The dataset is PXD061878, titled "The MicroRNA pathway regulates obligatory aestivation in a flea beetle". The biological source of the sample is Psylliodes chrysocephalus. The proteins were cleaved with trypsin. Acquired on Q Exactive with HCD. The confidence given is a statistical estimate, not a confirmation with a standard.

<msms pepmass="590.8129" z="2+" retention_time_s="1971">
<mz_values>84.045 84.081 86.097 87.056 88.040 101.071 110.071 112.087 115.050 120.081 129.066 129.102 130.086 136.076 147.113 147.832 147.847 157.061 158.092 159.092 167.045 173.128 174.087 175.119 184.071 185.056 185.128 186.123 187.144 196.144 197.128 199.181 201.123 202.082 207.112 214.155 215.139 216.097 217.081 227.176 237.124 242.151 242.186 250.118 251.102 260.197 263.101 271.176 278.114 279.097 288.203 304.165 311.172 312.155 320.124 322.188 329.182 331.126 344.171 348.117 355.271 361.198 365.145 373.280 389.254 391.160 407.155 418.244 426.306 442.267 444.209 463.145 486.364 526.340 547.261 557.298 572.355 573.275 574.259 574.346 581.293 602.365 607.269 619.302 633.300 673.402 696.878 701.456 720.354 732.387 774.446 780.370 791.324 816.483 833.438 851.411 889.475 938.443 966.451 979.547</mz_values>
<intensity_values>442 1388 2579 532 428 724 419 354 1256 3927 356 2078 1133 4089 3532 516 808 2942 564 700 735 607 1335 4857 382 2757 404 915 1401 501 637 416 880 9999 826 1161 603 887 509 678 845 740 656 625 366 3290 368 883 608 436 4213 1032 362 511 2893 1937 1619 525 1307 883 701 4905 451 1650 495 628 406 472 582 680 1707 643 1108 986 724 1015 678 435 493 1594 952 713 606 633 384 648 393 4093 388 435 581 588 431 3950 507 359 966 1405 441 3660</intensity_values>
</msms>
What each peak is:
  147.113 y1
  260.197 y2
  373.280 y3
  486.364 y4
  701.456 y6
  816.483 y7
  979.547 y8
  202.082 b2
  365.145 b3
  129.102 y1-H2O
  130.086 y1-NH3
  242.186 y2-H2O
  355.271 y3-H2O
  184.071 b2-H2O
  185.056 b2-NH3
  348.117 b3-NH3
  463.145 b4-NH3
  791.324 b7-NH3
  174.087 a2
  311.172 internal SQL-H2O
  329.182 internal SQL
  331.126 internal DSQ
  442.267 internal SQLI
  444.209 internal DSQL
  84.045 imm Q-NH3
  84.081 imm K-NH3
  86.097 imm L/I
  87.056 imm N
  88.040 imm D
  101.071 imm Q
  136.076 imm Y
Peptide call: SNYDSQLILK (near certain)
Mods: none; Chemical formula: C52H85N13O18; Calculated monoisotopic mass: 1179.6136 Da; Share of listed intensity explained: 46%; Cleavages seen: 7 of 9; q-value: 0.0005; From protein: Apolipophorin (PSYICH_LOCUS3168, A0A9P0CET2); Location: 2306-2315